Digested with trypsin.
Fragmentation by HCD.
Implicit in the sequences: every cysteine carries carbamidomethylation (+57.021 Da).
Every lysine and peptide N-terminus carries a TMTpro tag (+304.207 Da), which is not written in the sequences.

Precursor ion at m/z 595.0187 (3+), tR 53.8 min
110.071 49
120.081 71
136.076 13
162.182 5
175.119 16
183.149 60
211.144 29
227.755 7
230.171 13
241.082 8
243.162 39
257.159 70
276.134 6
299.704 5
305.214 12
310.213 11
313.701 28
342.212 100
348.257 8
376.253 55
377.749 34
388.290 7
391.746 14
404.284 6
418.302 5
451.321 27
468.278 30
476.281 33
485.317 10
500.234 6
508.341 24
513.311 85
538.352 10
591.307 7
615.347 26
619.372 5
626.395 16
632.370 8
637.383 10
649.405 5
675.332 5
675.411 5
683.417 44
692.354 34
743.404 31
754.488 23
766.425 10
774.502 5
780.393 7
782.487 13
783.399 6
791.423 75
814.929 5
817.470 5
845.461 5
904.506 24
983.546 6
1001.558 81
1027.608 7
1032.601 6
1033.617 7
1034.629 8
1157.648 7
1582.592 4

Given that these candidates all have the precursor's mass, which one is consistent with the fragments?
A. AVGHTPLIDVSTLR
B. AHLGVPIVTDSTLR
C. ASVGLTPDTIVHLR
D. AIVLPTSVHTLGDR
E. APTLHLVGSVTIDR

B: AHLGVPIVTDSTLR.

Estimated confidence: 99%
Annotated peaks: 175.119 y1; 476.281 y4; 591.307 y5; 692.354 y6; 791.423 y7; 904.506 y8; 1001.558 y9; 1157.648 y11; 376.253 b1; 513.311 b2; 257.159 b2^2+; 626.395 b3; 313.701 b3^2+; 683.417 b4; 342.212 b4^2+; 782.487 b5; 391.746 b5^2+; 675.332 y6-NH3; 983.546 y9-H2O; 348.257 a1; 485.317 a2; 754.488 a5; 183.149 PI-CO internal; 211.144 PI internal; 310.213 VPI internal; 110.071 immonium H; 305.214 whole tag